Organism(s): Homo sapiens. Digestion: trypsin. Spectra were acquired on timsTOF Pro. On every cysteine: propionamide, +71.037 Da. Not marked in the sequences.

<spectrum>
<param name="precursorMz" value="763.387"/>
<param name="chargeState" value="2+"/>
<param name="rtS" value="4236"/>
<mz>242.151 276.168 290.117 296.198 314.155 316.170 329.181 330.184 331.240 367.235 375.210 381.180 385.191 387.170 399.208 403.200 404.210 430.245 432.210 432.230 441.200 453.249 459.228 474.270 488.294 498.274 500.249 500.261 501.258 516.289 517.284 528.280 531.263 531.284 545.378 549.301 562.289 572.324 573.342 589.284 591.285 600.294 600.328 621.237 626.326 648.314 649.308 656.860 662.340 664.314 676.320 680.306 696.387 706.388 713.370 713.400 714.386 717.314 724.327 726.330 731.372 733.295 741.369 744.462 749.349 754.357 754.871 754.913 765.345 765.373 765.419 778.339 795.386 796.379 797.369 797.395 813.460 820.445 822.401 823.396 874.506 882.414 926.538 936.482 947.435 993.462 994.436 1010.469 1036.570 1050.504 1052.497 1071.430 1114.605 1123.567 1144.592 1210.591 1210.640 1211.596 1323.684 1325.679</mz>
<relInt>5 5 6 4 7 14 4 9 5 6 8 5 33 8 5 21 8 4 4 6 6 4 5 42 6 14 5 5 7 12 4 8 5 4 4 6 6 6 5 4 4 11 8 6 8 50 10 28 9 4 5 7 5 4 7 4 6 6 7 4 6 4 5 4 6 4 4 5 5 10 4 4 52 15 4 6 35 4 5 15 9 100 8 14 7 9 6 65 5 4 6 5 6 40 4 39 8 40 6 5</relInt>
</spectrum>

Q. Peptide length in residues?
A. A total of 13 residues.

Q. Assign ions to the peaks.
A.
276.168,y2
474.270,y4
648.314,y5
795.386,y6
882.414,y7
1010.469,y8
1123.567,y9
562.289,y9^2+
1210.591,y10
1323.684,y11
662.340,y11^2+
316.170,b3
403.200,b4
516.289,b5
731.372,b7
1052.497,b9
993.462,y8-NH3
385.191,b4-H2O
498.274,b5-H2O
626.326,b6-H2O
713.370,b7-H2O
375.210,a4
488.294,a5
754.871,precursor-NH3^2+
242.151,int LQ
329.181,int SLQ
1211.596,y10 iso1

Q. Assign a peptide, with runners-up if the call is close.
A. MALSLQSFCPTTR (confidence 99%)

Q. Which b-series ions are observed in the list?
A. b3, b4, b5, b7 and b9.

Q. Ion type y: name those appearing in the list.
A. y2, y4, y5, y6, y7, y8, y9, y10 and y11.

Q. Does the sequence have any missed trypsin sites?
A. Missed cleavages: none.